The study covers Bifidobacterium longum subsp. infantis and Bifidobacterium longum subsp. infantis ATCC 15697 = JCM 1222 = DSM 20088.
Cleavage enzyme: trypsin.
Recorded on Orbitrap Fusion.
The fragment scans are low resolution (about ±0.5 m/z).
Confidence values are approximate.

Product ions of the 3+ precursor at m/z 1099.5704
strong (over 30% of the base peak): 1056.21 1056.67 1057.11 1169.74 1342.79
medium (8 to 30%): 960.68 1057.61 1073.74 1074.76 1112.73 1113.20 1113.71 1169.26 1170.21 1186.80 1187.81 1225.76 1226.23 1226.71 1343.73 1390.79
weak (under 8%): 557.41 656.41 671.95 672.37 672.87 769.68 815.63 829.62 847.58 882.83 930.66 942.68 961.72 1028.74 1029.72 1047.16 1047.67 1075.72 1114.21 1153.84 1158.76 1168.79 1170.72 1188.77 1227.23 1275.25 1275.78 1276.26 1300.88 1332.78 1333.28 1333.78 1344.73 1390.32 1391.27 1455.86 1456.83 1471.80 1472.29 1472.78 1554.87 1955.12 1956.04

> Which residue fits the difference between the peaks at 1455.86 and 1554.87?
The gap is 99.01, which matches valine (V), residue mass 99.07.

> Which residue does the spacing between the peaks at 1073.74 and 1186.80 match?
The observed gap, 113.06, agrees with the residue mass of leucine or isoleucine (L/I), 113.08.

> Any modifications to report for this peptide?
No modifications to list.

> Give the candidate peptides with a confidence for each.
LGLAYDDVLLLPNETDVIPSEVDTSTHLTR (high, 99%)

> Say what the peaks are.
  815.63 y_7
  930.66 y_8
  1029.72 y_9
  1342.79 y_12
  671.95 y_12^2
  1455.86 y_13
  1554.87 y_14
  1056.21 y_19^2
  1112.73 y_20^2
  1169.26 y_21^2
  1225.76 y_22^2
  1275.25 y_23^2
  1332.78 y_24^2
  1390.32 y_25^2
  1471.80 y_26^2
  847.58 b_8
  960.68 b_9
  1073.74 b_10
  1186.80 b_11
  1955.12 b_18
  1047.16 y_19-H2O^2
  942.68 b_9-H2O
  1168.79 b_11-H2O
  961.72 b_9 iso1
  1074.76 b_10 iso1
  1187.81 b_11 iso1
  1343.73 y_12 iso1
  1456.83 y_13 iso1
  1956.04 b_18 iso1

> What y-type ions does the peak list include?
y7, y8, y9, y12, y13, y14, y19, y20, y21, y22, y23, y24, y25 and y26.

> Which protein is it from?
Inosine-5'-monophosphate dehydrogenase (guaB, Q8G3N6, Bifidobacterium longum), residues 52 to 81.